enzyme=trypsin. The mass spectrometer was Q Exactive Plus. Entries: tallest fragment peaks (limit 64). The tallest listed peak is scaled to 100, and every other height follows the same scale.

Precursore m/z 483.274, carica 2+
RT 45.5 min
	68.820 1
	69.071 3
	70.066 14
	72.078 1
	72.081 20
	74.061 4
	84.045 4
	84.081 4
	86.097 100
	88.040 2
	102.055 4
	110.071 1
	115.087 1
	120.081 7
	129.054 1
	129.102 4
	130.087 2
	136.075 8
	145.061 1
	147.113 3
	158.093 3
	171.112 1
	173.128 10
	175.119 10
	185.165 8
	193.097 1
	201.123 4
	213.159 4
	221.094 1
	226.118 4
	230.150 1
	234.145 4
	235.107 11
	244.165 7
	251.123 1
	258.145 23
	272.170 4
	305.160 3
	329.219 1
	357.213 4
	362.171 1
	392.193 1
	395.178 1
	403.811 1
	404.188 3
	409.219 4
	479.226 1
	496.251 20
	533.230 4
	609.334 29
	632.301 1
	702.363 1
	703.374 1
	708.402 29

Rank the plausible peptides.
1. SGIVISSFR, 99%

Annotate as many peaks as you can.
86.097 is immonium L/I; 708.402 is y6; 609.334 is y5; 258.145 is b3; 72.081 is immonium V; 496.251 is y4; 235.107 is internal SF; 173.128 is internal IS-CO; 175.119 is y1; 185.165 is internal IV-CO; 120.081 is immonium F; 201.123 is internal IS; 409.219 is y3; 357.213 is b4; 213.159 is internal IV; 305.160 is y2-NH3; 158.093 is y1-NH3; 329.219 is a4; 230.150 is a3; 145.061 is b2; 479.226 is y4-NH3; 392.193 is y3-NH3; 171.112 is internal GI

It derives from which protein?
Coiled-coil domain containing 6 S homeolog (ccdc6.S, A0A8J0PNS0), residues 33 to 41; the same sequence is also encoded elsewhere (other genes: 1).

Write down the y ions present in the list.
y1, y3, y4, y5 and y6.

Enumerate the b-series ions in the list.
b2, b3 and b4.

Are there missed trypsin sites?
The peptide contains none.